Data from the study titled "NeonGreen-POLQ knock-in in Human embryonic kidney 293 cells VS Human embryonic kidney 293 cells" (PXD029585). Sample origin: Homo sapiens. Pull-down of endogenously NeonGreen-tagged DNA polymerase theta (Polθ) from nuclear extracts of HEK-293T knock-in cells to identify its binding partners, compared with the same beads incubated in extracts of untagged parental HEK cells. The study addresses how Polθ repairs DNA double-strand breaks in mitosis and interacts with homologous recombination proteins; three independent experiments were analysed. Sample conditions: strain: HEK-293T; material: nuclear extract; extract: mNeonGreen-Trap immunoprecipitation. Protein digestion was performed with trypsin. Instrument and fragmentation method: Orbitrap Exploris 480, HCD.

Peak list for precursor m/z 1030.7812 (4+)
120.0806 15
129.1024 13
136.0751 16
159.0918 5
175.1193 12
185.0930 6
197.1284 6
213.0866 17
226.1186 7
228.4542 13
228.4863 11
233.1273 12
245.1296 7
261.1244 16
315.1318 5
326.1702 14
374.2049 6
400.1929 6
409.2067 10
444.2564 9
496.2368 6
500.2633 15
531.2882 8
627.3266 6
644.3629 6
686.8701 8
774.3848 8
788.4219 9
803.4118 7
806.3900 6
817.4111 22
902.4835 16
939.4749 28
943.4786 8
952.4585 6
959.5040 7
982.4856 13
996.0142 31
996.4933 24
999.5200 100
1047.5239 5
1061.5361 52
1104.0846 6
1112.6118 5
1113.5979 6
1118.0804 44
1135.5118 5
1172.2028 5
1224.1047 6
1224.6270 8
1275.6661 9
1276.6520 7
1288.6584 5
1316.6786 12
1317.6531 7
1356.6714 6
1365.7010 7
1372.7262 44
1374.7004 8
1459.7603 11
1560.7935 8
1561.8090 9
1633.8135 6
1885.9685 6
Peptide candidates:
* RQDGGLFKGPPYPGYPFIMIPDLTSPYLPNGSLSPTAR: 99%
Mods: none
Monoisotopic mass: 4119.0928 Da
Share of listed intensity explained: 79%
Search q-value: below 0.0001
Species: Homo sapiens
Order taken from the database: R1-D3, G4-L6, P10-Y12, P13-Y15, P16-F17, P21-D22, P29-N30, G31-S32, P35-A37
Peak identities:
120.0806 15 immonium F
129.1024 13 ?
136.0751 16 immonium Y
159.0918 5 ?
175.1193 12 y1
185.0930 6 int. SP
197.1284 6 ?
213.0866 17 int. PD
226.1186 7 ?
228.4542 13 ?
228.4863 11 ?
233.1273 12 int. PY-CO
245.1296 7 int. PF
261.1244 16 int. PY
315.1318 5 ?
326.1702 14 int. IPD
374.2049 6 int. PYL
400.1929 6 b3
409.2067 10 ?
444.2564 9 y4
496.2368 6 ?
500.2633 15 y10^2+
531.2882 8 y5
627.3266 6 b6
644.3629 6 y6
686.8701 8 y13^2+
774.3848 8 b7
788.4219 9 y8
803.4118 7 ?
806.3900 6 ?
817.4111 22 b15^2+
902.4835 16 b8
939.4749 28 b17^2+
943.4786 8 y18^2+
952.4585 6 ?
959.5040 7 b9
982.4856 13 y10-NH3
996.0142 31 b18^2+
996.4933 24 ?
999.5200 100 y10
1047.5239 5 ?
1061.5361 52 b19^2+
1104.0846 6 ?
1112.6118 5 y11
1113.5979 6 y21-NH3^2+
1118.0804 44 b20^2+
1135.5118 5 ?
1172.2028 5 ?
1224.1047 6 b22^2+
1224.6270 8 ?
1275.6661 9 y12
1276.6520 7 ?
1288.6584 5 ?
1316.6786 12 b12
1317.6531 7 ?
1356.6714 6 ?
1365.7010 7 b25-H2O^2+
1372.7262 44 y13
1374.7004 8 b25^2+
1459.7603 11 y14
1560.7935 8 y15
1561.8090 9 y15 isotope
1633.8135 6 b15
1885.9685 6 y18